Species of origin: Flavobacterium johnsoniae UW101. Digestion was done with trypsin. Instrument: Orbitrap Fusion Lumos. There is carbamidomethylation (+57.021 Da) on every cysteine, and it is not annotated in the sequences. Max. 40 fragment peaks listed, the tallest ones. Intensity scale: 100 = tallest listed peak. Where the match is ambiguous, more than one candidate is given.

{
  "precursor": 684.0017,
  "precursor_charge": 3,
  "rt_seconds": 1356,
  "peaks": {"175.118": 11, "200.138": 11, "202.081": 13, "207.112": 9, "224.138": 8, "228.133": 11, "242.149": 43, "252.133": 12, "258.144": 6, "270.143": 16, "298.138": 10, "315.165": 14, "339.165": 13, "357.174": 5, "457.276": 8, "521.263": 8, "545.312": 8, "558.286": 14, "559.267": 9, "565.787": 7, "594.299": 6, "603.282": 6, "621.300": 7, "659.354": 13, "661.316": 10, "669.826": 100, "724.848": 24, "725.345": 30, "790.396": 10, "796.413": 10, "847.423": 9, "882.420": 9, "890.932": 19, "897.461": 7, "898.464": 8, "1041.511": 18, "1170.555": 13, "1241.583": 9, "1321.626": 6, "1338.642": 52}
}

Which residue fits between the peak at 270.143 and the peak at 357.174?
Difference 87.031, in line with serine (S) (residue mass 87.032).

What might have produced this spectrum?
(ac)-NLSNLQPAEGSTHNQNKR [0.99]

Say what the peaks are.
| m/z | ion |
|---|---|
| 175.118 | y1+ |
| 200.138 | internal NL-CO |
| 202.081 | internal SN |
| 228.133 | internal NL |
| 242.149 | a2+ |
| 252.133 | b2-H2O+ |
| 270.143 | b2+ |
| 298.138 | internal PAE |
| 315.165 | internal LSN |
| 339.165 | b3-H2O+ |
| 357.174 | b3+ |
| 521.263 | y9++ |
| 545.312 | y4+ |
| 621.300 | y11++ |
| 659.354 | y5+ |
| 661.316 | y12-NH3++ |
| 669.826 | y12++ |
| 724.848 | y13-H2O++ |
| 725.345 | y13-NH3++ |
| 790.396 | y14++ |
| 796.413 | y6+ |
| 847.423 | y15++ |
| 882.420 | y16-NH3++ |
| 890.932 | y16++ |
| 897.461 | y7+ |
| 898.464 | y7+ isotope |
| 1041.511 | y9+ |
| 1170.555 | y10+ |
| 1241.583 | y11+ |
| 1321.626 | y12-NH3+ |
| 1338.642 | y12+ |

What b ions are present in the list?
b2 and b3.

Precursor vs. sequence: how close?
Compared with the calculated m/z (684.0069), the error amounts to -7.6 ppm.

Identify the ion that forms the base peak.
Ion y12++ is the peak at m/z 669.826: the last 12 residues (PAEGSTHNQNKR), charge 2+.

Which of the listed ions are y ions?
y1, y4, y5, y6, y7, y9, y10, y11, y12, y14, y15 and y16.